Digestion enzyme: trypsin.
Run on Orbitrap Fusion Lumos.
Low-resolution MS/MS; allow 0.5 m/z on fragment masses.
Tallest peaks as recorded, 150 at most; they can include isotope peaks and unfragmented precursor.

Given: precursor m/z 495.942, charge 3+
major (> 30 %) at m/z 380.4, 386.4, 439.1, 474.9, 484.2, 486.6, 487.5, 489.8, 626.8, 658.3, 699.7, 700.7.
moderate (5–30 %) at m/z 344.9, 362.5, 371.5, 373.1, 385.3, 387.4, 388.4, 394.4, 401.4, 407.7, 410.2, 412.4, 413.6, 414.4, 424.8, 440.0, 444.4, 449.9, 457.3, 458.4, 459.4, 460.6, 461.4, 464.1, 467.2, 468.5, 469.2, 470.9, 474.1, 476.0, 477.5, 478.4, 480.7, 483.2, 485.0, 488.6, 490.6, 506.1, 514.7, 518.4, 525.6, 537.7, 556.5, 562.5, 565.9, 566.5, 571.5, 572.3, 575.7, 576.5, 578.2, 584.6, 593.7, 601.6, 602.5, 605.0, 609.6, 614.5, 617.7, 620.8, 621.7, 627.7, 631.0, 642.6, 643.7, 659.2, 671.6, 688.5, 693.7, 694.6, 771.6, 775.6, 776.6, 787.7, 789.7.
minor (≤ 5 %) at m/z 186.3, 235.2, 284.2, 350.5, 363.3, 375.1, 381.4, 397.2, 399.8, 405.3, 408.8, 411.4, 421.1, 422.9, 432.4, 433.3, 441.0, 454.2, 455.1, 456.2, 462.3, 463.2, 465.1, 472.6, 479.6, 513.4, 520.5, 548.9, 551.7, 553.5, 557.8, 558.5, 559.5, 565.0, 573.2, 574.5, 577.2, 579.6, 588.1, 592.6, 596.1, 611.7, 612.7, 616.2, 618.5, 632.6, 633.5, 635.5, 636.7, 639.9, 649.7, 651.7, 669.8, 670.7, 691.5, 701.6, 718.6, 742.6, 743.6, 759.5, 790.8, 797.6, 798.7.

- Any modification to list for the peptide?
  Yes, it has oxidation on M2.

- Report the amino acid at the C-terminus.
  K, that is, lysine.

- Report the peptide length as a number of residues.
  It contains 14 residues.

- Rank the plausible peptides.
  SM[+15.9949]TTHNVGALLVVK
Confidence in the match: 99%

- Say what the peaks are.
  235.2  b2
344.9  b6++
385.3  b7-H2O++
394.4  b7++
457.3  y9++
458.4  y4 or b9++
467.2  y13+++
562.5  b11-H2O++
571.5  y5 or b11++
620.8  b12++
626.8  y12++
642.6  y6
643.7  y6 isotope
688.5  b6
699.7  y7
700.7  y7 isotope

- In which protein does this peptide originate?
  CBS domain-containing protein (SELMODRAFT_101308, D8RT33), residues 87 to 100 (not unique: other genes encoding it, 1).

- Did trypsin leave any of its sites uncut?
  No, none.

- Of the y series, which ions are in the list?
  y6, y7, y9, y12 and y13.

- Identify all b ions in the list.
  b2, b6, b7 and b12.